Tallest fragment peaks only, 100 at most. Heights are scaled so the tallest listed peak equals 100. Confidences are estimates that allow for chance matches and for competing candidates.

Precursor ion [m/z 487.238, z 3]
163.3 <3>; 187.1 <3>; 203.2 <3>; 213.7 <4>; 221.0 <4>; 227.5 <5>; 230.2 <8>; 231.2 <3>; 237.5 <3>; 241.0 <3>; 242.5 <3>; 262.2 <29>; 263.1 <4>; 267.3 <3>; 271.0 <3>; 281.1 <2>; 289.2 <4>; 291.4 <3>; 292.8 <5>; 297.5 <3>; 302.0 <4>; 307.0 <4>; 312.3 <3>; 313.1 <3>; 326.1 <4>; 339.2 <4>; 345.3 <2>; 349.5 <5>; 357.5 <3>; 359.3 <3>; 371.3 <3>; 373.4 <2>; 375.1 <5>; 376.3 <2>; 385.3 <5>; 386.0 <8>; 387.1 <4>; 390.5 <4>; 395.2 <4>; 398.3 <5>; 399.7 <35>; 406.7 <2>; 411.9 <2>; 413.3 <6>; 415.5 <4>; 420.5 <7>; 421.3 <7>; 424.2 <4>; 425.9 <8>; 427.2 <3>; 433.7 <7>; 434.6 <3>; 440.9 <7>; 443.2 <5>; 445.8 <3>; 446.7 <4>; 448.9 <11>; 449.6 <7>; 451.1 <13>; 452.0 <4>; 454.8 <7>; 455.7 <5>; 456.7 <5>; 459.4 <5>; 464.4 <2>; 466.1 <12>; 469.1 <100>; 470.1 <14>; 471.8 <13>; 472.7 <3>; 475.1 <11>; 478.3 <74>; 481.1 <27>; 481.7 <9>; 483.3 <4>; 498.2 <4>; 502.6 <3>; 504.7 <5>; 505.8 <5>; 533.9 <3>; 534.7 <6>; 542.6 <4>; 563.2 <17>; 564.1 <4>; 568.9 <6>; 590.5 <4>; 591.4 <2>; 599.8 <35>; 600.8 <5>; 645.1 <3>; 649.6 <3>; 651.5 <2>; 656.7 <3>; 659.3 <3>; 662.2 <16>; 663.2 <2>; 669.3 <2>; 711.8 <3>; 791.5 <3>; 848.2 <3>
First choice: [TMT6plex]-SHSAGEVGEDSR
Reliability: 98%
Not ruled out: nothing close
PTMs: a TMT 6/10/11-plex tag on the N-terminus
Formula: C55[13C]4H95N18[15N]O24
Monoisotopic mass: 1458.6902 Da
Explained intensity: 22%
Bond coverage: 4 of 11
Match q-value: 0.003
Ions assigned: b10^2+ 599.8 | b6^2+ 399.7 | y2 262.2 | y5 563.2 | y6 662.2 | y9-18^2+ 451.1 | b7^2+ 448.9 | y5 isotope 564.1 | y6 isotope 663.2 | b5 669.3

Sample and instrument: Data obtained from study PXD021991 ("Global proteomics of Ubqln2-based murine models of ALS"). The study covers Homo sapiens and Mus musculus. The study asks how loss or mutation of the proteasome shuttle UBQLN2, linked to familial ALS/FTD, changes the proteome of mouse neural tissue. This dataset is one TMT10-plex of hippocampus from Ubqln2 knockout and wild-type littermate male mice. It was split into 12 high-pH reversed-phase fractions, each analysed by SPS-MS3. Recorded for this sample: material: hippocampus; tmt channels: Ubqln2 knockout and wild type littermates mixed; method: TMT10-plex SPS-MS3, Orbitrap Fusion; fraction: 4. Protein digestion was performed with trypsin. Dissociation method: CID. The fragment scans are low resolution (about ±0.5 m/z).